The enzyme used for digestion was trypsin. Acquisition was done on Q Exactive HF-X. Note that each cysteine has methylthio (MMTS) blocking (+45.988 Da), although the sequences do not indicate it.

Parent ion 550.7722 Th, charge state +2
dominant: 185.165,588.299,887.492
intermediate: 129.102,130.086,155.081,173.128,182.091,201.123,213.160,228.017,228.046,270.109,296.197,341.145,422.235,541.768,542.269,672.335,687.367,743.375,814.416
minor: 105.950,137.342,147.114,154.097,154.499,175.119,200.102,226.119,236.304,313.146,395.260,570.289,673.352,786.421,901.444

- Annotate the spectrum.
  147.114: y1, 422.235: y3, 672.335: y5, 743.375: y6, 814.416: y7, 901.444: y8, 200.102: b2, 129.102: y1-H2O, 130.086: y1-NH3, 182.091: b2-H2O, 270.109: b3-NH3, 341.145: b4-NH3, 541.768: parent-H2O^2, 542.269: parent-NH3^2

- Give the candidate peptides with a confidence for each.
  {"QASAASYFQK": 0.99}